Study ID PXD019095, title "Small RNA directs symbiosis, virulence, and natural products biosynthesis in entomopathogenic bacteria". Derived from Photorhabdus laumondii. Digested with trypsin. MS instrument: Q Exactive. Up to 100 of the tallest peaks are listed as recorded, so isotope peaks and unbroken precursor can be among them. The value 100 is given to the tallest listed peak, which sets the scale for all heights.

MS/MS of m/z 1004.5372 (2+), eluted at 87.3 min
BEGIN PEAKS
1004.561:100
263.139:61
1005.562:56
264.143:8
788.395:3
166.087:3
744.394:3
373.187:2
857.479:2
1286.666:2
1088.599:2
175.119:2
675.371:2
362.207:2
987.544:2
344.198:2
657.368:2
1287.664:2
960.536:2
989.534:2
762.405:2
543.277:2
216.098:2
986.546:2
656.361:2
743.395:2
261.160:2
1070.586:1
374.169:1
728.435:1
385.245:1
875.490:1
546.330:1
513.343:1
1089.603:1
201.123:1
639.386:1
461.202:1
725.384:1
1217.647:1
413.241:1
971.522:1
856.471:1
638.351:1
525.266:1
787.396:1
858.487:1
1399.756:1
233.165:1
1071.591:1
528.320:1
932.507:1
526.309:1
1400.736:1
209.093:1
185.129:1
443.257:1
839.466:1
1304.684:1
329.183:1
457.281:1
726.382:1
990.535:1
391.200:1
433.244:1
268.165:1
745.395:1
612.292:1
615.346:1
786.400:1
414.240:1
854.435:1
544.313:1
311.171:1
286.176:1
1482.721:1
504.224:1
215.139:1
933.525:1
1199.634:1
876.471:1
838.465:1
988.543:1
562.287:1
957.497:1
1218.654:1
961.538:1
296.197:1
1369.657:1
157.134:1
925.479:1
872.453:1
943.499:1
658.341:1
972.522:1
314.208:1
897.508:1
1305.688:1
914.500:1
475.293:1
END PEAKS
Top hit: LFTLAESLGGVESLISQPF
Probability correct: 99%
Other candidates: none close
PTMs: none; Formula: C93H146N20O29; Calculated monoisotopic mass: 2007.0565 Da; Bond coverage: 15 of 18; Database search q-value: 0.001; From protein: Aminotransferase class I/II-fold pyridoxal phosphate-dependent enzyme (GPY51_20790, A0A6L9JU52); Residues: 319-337; Species: Photorhabdus laumondii; Cleavage: one end was not made by the enzyme; Stretches of unproven order: L1-F2, L14-S16
Fragment matches: 166.087: y1 | 263.139: y2 | 391.200: y3 | 261.160: b2 | 362.207: b3 | 475.293: b4 | 546.330: b5 | 675.371: b6 | 762.405: b7 | 875.490: b8 | 932.507: b9 | 989.534: b10 | 1088.599: b11 | 1217.647: b12 | 1304.684: b13 | 373.187: y3-H2O | 374.169: y3-NH3 | 461.202: y4-NH3 | 344.198: b3-H2O | 457.281: b4-H2O | 528.320: b5-H2O | 657.368: b6-H2O | 744.394: b7-H2O | 857.479: b8-H2O | 914.500: b9-H2O | 971.522: b10-H2O | 1070.586: b11-H2O | 1199.634: b12-H2O | 1286.666: b13-H2O | 1399.756: b14-H2O | 233.165: a2 | 961.538: a10 | 157.134: int(LA-CO) | 185.129: int(LA) | 201.123: int(SL) | 215.139: int(TL) | 216.098: int(SQ) | 268.165: int(TLA-H2O) | 286.176: int(TLA) | 296.197: int(SLI-H2O) | 311.171: int(ISQ-H2O) | 314.208: int(SLI) | 329.183: int(ISQ) | 433.244: int(FTLA) | 443.257: int(ESLI) | 264.143: y2 isotope | 745.395: b7-H2O isotope | 858.487: b8-H2O isotope | 933.525: b9 isotope | 972.522: b10-H2O isotope | 990.535: b10 isotope | 1071.591: b11-H2O isotope | 1089.603: b11 isotope | 1218.654: b12 isotope | 1287.664: b13-H2O isotope | 1305.688: b13 isotope